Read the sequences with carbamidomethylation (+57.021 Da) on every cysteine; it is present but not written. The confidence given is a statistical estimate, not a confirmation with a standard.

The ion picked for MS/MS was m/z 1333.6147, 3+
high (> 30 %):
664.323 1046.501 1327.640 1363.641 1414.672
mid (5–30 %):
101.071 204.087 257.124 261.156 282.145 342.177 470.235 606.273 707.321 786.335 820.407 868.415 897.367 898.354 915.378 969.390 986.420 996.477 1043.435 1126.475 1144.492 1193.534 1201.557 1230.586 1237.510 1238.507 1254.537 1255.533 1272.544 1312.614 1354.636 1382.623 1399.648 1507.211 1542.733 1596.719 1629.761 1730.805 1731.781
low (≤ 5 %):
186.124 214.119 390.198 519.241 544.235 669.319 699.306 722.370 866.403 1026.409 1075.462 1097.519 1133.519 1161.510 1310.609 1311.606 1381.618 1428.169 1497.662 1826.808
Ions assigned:
ion	m/z
Imm-Q	101.071
a_2	186.124
b_2	214.119
int QQ	257.124
y_2	261.156
int SPP	282.145
b_3	342.177
y_3	390.198
b_4	470.235
y_4	519.241
y_5	606.273
y_12++	664.323
int PQVQTD	669.319
b_6	699.306
y_6	707.321
b_7	786.335
y_7	820.407
b_8-H2O	897.367
b_8-NH3	898.354
b_8	915.378
b_9-NH3	969.390
b_9	986.420
b_10-NH3	1026.409
b_10	1043.435
y_9	1046.501
b_11-H2O	1126.475
b_11	1144.492
y_22++	1201.557
y_11	1230.586
b_12-H2O	1254.537
b_12-H2O isotope	1255.533
b_12	1272.544
y_12-NH3	1310.609
y_12-NH3 isotope	1311.606
y_12	1327.640
y_25-H2O++	1354.636
y_25++	1363.641
y_13	1414.672
b_14	1497.662
y_14	1542.733
b_15	1596.719
y_15	1629.761
y_16	1730.805
Best candidate: NVQQDNSEAGTQPQVQTDAQQTSQSPPSPELTSEENK at M+1 (prob. 90%)
Mods: none | Matched intensity: 84% | Protein: Heat shock protein 105 kDa (HSPH1, Q92598) | Organism: Homo sapiens | Neutral mass: 3997.822 Da (M+1 peak) | Stretches of unproven order: N1-V2, D5-N6, P13-Q14, Q16-Q21, P27-S28, P29-E30, N36-K37

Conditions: This sample is of Homo sapiens origin. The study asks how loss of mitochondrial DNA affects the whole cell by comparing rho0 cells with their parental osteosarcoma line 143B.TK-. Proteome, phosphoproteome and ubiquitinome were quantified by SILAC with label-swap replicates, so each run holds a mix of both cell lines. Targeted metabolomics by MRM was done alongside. Sample conditions: material: cells; strain: 143B.TK- and its rho0 derivative (mixed); method: SILAC labelling, Q Exactive; silac mix: rho0 cells versus parental 143B.TK- cells. Proteins were proteolysed with trypsin. The method of fragmentation was HCD.